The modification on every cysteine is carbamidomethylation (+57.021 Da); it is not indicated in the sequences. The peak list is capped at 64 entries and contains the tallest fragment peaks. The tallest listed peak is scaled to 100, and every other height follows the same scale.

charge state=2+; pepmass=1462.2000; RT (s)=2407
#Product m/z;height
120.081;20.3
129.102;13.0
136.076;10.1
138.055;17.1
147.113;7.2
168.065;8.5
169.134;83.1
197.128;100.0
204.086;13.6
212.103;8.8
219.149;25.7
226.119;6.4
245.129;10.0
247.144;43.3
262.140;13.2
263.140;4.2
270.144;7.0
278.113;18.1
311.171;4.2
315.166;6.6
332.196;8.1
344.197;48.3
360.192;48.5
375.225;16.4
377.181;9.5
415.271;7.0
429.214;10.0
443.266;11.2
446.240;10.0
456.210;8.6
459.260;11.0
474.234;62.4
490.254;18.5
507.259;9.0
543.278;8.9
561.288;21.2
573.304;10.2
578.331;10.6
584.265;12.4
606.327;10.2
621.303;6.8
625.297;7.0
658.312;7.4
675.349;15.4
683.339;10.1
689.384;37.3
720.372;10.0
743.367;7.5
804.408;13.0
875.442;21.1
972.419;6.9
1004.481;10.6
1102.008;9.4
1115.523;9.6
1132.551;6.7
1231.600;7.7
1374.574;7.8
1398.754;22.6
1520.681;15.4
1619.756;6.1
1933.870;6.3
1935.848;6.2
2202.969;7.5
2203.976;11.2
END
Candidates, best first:
1. VFPVYNPATGEQVCEVQEADKADIDK at M+1 (probable)
Matched intensity: 58%
Backbone bonds with an ion: 19 of 25
From protein: Retinal dehydrogenase 2 (ALDH1A2, O94788)
Location: 54-79
Protein's organism: Homo sapiens
Measured neutral mass: 2922.385 Da (M+1 peak)
Order taken from the database: V1-F2, P7-T9, G10-Q12, C14-E15
Peak assignments:
mz,ion
120.081,Imm-F
129.102,y1-H2O
136.076,Imm-Y
147.113,y1
219.149,a2
247.144,b2
262.140,y2
270.144,int(PAT)
315.166,int(ADK)
344.197,b3
360.192,int(PVY)
375.225,y3
377.181,int(VYN)
415.271,a4
443.266,b4
456.210,int(PATGE)
474.234,int(PVYN)
490.254,y4
507.259,int(FPVY)
543.278,y5-H2O
561.288,y5
578.331,a5
584.265,int(PATGEQ)
606.327,b5
689.384,y6
720.372,b6
804.408,y7
875.442,y8
1004.481,y9
1102.008,y20++
1115.523,y10-NH3
1132.551,y10
1231.600,y11
1520.681,y13
1619.756,y14
1933.870,y17

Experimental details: The sample was obtained from Homo sapiens. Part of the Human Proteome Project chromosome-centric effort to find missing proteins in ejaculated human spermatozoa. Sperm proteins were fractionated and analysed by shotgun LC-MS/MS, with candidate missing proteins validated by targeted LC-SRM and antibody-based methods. Conditions of this sample: material: ejaculated spermatozoa. The proteins underwent trypsin digestion. The spectra were recorded with HCD fragmentation.